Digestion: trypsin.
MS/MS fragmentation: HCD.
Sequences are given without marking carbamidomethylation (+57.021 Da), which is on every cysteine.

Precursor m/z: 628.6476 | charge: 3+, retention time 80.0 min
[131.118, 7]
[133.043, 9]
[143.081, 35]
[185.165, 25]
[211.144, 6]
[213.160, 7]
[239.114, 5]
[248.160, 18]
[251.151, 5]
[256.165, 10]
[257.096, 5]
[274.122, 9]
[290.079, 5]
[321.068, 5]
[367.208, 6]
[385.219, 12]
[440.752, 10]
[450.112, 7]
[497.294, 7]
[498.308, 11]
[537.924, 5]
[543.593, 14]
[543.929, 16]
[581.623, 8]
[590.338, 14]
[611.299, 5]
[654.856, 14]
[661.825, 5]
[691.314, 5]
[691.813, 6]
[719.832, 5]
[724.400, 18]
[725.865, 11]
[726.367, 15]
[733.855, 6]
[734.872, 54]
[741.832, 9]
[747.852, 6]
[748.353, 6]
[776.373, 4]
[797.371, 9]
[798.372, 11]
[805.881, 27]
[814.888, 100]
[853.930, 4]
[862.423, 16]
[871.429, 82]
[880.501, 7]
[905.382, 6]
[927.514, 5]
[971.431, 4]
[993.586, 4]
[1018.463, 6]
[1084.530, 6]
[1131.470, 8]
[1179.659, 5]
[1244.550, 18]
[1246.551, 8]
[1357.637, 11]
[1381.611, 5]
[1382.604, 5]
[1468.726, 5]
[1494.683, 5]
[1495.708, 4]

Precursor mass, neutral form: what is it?
1882.921 Da, the result of (m/z minus 1.00728) times 3.

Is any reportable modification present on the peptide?
Yes, the peptide bears carbamylation on the N-terminus.

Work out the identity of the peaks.
248.160 -> y_2 +TK; 385.219 -> y_3 +H; 498.308 -> y_4 +L; 724.400 -> y_6 +PE; 880.501 -> y_7 +R; 440.752 -> y_7 2+; 993.586 -> y_8 +L; 497.294 -> y_8 2+; 1179.659 -> y_9 +W; 590.338 -> y_9 2+; 654.856 -> y_10 2+ +E; 1468.726 -> y_11 +C; 734.872 -> y_11 2+; 814.888 -> y_12 2+ +C; 543.593 -> y_12 3+; 871.429 -> y_13 2+ +L; 143.081 -> b_1 +[Carbamyl]-V; 256.165 -> b_2 +L; 367.208 -> y_3-H2O; 725.865 -> y_11-H2O 2+; 805.881 -> y_12-H2O 2+; 862.423 -> y_13-H2O 2+; 239.114 -> int. HT; 251.151 -> int. LH; 274.122 -> int. LC; 290.079 -> int. CE; 321.068 -> int. CC; 450.112 -> int. CCE; 133.043 -> imm C(cam); 543.929 -> y_12 3+ iso1; 726.367 -> y_11-H2O 2+ iso1

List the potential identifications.
* [Carbamyl]-VLCCEWLRPELHTK (0.95)